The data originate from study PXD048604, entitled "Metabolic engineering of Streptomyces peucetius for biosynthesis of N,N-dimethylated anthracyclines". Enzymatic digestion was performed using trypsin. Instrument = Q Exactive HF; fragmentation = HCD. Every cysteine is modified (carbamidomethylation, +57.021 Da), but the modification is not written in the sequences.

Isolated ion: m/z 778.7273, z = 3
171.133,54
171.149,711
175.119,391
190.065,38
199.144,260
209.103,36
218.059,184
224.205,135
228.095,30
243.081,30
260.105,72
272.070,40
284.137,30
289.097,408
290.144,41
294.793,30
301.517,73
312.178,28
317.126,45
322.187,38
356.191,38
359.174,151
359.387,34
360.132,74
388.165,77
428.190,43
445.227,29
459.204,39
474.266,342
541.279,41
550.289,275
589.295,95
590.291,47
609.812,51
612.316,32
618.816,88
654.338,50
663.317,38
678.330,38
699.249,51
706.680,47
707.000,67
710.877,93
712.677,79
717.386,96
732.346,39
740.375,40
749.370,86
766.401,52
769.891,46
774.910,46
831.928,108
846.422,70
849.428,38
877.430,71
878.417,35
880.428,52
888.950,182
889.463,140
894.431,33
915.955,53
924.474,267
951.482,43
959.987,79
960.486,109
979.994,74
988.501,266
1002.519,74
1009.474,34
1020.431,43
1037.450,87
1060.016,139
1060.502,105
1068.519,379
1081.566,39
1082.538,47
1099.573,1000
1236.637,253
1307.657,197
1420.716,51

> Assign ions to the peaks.
y1 175.119
y2 290.144
y4 474.266
y5 589.295
y6 717.386
y7 846.422
y9 1002.519
y10 1099.573
y10(2+) 550.289
y11 1236.637
y11(2+) 618.816
y12 1307.657
y12(2+) 654.338
y13(2+) 710.877
y14(2+) 774.910
y15(2+) 831.928
y16(2+) 888.950
y17(2+) 924.474
y18(2+) 959.987
y19(2+) 988.501
y20(2+) 1068.519
y20(3+) 712.677
b2 199.144
b3 359.174
y10-H2O 1081.566
y10-NH3 1082.538
y10-H2O(2+) 541.279
y11-H2O(2+) 609.812
y14-NH3(2+) 766.401
y16-NH3(2+) 880.428
y17-NH3(2+) 915.955
y18-NH3(2+) 951.482
y19-NH3(2+) 979.994
b10-H2O 1009.474
a2 171.149
CG-CO internal 190.065
AH internal 209.103
CG internal 218.059
VC internal 260.105
CGA internal 289.097
VCG internal 317.126
LAH internal 322.187
NQL internal 356.191
CGAA internal 360.132
VCGA internal 388.165
ANNQ internal 428.190
y18(2+) M+1 960.486

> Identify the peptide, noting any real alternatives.
VVCGAANNQLAHPGVEKDLADR (99%)